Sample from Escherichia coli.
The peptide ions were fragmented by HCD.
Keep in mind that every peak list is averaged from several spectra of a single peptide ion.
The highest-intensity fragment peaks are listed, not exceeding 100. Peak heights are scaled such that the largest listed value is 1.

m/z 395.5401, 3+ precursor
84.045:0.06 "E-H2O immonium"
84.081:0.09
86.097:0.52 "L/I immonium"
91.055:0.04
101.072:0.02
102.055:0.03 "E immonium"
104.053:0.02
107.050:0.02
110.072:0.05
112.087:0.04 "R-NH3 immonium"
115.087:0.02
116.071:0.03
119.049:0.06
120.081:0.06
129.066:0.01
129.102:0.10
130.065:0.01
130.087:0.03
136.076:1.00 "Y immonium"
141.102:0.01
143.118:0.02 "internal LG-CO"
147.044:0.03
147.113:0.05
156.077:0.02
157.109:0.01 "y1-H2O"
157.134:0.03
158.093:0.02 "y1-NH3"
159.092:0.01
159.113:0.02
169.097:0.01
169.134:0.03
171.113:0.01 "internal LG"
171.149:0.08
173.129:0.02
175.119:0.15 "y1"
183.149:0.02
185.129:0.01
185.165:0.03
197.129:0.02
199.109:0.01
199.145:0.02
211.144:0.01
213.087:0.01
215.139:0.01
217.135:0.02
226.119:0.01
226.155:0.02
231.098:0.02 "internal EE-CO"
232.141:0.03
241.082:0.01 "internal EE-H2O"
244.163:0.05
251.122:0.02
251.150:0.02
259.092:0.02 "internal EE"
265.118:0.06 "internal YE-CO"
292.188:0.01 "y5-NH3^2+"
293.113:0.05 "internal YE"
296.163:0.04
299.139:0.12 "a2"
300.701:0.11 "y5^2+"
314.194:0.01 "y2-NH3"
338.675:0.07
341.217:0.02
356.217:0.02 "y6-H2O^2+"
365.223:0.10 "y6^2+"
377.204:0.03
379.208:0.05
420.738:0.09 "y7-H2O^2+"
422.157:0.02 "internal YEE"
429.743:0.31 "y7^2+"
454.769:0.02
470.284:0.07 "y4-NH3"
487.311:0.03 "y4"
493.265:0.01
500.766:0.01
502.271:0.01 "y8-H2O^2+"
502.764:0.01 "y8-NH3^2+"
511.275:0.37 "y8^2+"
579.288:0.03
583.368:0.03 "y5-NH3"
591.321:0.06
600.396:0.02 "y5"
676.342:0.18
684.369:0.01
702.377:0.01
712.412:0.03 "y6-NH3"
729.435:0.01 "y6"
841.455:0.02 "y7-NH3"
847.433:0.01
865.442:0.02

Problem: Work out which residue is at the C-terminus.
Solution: Arginine, i.e. R.

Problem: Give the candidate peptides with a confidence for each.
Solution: YYEELGVRR [0.99]

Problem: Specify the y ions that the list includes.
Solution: y1, y4, y5, y6, y7 and y8.

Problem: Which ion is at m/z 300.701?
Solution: m/z 300.701 is assigned as y5^2+, that is, the last 5 residues (LGVRR), charge 2+.